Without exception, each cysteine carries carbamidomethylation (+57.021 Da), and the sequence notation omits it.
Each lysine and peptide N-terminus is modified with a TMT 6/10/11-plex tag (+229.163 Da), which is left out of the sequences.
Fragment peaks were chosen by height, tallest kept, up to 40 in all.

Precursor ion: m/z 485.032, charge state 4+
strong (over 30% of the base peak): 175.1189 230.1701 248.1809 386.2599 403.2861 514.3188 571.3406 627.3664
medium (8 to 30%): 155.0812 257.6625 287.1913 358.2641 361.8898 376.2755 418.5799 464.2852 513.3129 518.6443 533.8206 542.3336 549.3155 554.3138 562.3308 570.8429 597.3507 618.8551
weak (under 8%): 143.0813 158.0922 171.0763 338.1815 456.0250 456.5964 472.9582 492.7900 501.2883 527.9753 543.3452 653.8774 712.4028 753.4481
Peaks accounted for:
571.3406 b4
386.2599 b2
175.1189 y1
627.3664 y10++
514.3188 b3
230.1701 tag ion
542.3336 y8++
618.8551 y10-NH3++
358.2641 a2
570.8429 y9++
287.1913 b1
562.3308 y9-NH3++
418.5799 y10+++
361.8898 y8+++
554.3138 b4-NH3
533.8206 y8-NH3++
155.0812 int. GP
143.0813 int. GP[Oxidation]-CO
158.0922 y1-NH3
171.0763 int. GP[Oxidation]
753.4481 int. P[Oxidation]GPAGK
543.3452 a4
712.4028 y12++
501.2883 y4
Potential peptides: {"GVQGP[Oxidation]P[Oxidation]GPAGKP[Oxidation]GRR": "medium, 75%", "something unlisted": "very low, 25%"}
Precursor neutral mass: 1936.099 Da

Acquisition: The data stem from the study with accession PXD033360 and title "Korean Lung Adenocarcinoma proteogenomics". Organism(s): Homo sapiens. Experimental condition: material: lung tissue; clinical group: never-smoker lung adenocarcinoma without EGFR or ALK alteration; extract: tryptic peptides, high-pH reversed-phase fraction, global proteome; fraction: 3. Enzyme: trypsin. Note that the data were acquired on Q Exactive with HCD fragmentation.